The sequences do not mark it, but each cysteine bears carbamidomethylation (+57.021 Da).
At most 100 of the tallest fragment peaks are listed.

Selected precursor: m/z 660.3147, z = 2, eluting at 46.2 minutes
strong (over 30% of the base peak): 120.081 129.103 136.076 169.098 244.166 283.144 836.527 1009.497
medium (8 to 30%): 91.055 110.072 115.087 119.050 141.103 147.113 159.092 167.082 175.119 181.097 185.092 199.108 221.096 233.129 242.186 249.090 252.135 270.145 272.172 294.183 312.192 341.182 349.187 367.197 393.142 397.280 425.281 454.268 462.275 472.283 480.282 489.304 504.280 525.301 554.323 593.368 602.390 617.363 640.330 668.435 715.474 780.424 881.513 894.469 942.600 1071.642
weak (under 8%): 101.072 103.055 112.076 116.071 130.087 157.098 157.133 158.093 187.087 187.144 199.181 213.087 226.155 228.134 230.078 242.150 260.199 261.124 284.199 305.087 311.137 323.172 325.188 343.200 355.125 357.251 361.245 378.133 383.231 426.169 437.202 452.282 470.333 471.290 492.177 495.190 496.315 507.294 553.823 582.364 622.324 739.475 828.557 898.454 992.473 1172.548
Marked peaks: y1 +R at 175.119, y4 +SLE at 504.280, y5 +L at 617.363, y6 +Y at 780.424, y7 +N at 894.469, y8 +D at 1009.497, y9 +Y at 1172.548, b2 +FY at 311.137, b3 +D at 426.169, y1-NH3 at 158.093, y8-NH3 at 992.473, a2 at 283.144, internal YDN at 393.142, immonium F at 120.081, immonium Y at 136.076
Call: FYDNYLSLER
How sure: strong
Formula: C61H86N14O19 | Precursor error: -3.4 ppm | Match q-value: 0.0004 | Organism: Sordaria macrospora | Precursor neutral mass: 1318.615 Da
Probably co-isolated: M[Oxidation]TENILLQTLK (2+, m/z 660.37): y1 at 147.113, b2 at 249.090, y2 at 260.199, y3 at 361.245, b3 at 378.133, y4 at 489.304, b4 at 492.177, y5 at 602.390, y6 at 715.474, y7 at 828.557, y8 at 942.600, y9 at 1071.642

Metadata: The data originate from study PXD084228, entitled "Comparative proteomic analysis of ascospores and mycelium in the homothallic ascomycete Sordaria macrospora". Sample source (organism): Sordaria macrospora. The sample: genotype: wild type; medium: SWG medium. Protein digestion was performed with trypsin. These are HCD spectra acquired on Q Exactive HF.